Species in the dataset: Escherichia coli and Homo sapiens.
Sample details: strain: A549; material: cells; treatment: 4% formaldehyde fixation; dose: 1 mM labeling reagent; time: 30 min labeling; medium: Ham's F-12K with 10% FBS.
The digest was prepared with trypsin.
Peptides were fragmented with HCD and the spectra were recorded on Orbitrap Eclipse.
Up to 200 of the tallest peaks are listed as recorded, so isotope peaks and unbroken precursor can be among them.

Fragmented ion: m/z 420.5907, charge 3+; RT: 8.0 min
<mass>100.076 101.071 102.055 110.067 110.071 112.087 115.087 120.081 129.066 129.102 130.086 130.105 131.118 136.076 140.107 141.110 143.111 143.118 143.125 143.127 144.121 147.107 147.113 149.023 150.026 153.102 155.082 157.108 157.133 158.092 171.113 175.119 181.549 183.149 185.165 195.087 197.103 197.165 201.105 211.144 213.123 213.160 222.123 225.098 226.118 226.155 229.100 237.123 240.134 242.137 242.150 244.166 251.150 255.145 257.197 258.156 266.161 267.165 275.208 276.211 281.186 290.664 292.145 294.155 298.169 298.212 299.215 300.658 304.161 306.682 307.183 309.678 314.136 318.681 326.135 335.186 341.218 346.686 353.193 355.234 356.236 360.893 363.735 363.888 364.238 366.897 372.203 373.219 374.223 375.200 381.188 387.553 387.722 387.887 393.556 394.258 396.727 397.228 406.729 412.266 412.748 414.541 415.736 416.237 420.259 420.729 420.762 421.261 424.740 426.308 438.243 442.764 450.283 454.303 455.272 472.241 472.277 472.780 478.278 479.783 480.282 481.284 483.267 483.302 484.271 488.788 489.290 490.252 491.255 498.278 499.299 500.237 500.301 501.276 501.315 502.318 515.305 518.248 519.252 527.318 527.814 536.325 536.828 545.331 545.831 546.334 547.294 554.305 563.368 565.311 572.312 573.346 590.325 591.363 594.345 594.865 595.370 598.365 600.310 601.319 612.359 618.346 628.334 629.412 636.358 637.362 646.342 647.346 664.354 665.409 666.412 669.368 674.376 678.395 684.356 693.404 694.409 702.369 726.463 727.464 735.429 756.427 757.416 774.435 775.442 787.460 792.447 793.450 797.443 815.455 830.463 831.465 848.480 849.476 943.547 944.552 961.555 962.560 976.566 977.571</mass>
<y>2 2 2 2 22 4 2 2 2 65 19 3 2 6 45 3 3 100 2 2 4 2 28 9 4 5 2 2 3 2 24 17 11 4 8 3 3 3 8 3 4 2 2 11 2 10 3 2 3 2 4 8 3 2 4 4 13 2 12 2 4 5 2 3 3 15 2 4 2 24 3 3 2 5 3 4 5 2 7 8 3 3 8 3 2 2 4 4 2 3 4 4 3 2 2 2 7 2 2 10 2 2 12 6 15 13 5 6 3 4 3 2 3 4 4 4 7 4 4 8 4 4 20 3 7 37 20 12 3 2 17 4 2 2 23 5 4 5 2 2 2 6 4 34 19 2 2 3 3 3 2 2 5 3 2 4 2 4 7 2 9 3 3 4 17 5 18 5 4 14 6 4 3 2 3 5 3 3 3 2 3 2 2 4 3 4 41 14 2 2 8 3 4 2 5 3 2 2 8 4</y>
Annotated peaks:
  147.113 y1 +K
  275.208 y2 +K
  412.266 y3 +H
  499.299 y4 +S
  636.358 y5 +H
  318.681 y5(2+)
  735.429 y6 +V
  792.447 y7 +G
  396.727 y7(2+)
  976.566 y8 +K[Propionyl]
  488.788 y8(2+)
  545.331 y9(2+) +L
  363.888 y9(3+)
  594.865 y10(2+) +V
  171.113 b2 +AV
  129.102 y1-H2O
  130.086 y1-NH3
  257.197 y2-H2O
  394.258 y3-H2O
  481.284 y4-H2O
  618.346 y5-H2O
  309.678 y5-H2O(2+)
  774.435 y7-H2O
  387.722 y7-H2O(2+)
  479.783 y8-H2O(2+)
  536.325 y9-H2O(2+)
  153.102 b2-H2O
  143.118 a2
  185.165 int. VL-CO
  197.103 int. HS-CO
  213.160 int. VL
  225.098 int. HS
  242.150 int. K[Propionyl]G
  266.161 int. HK
  294.155 int. GVH
  298.212 int. LK[Propionyl]
  341.218 int. K[Propionyl]GV
  353.193 int. SHK
  355.234 int. LK[Propionyl]G
  381.188 int. GVHS
  454.303 int. VLK[Propionyl]G
  478.278 int. K[Propionyl]GVH
  490.252 int. HSHK
  110.071 Imm-H
  130.105 y1-H2O isotope
  144.121 a2 isotope
  267.165 int. HK isotope
  276.211 y2 isotope
  299.215 int. LK[Propionyl] isotope
  356.236 int. LK[Propionyl]G isotope
  397.228 y7(2+) isotope
  480.282 y8-H2O(2+) isotope
  489.290 y8(2+) isotope
  491.255 int. HSHK isotope
  500.301 y4 isotope
  536.828 y9-H2O(2+) isotope
  545.831 y9(2+) isotope
  546.334 y9(2+) 2nd isotope
  595.370 y10(2+) isotope
  637.362 y5 isotope
  775.442 y7-H2O isotope
  793.450 y7 isotope
  977.571 y8 isotope
Likeliest peptide: AVLK[Propionyl]GVHSHKK
P(correct): 90%
Modifications: propionylation on K4
Elemental formula: C57H98N18O14
Calculated mass: 1258.7510 Da
Error: -0.6 ppm
Matched intensity: 52%
Taxon: Homo sapiens
Neutral mass: 1258.750 Da
Residues the ladder does not order: none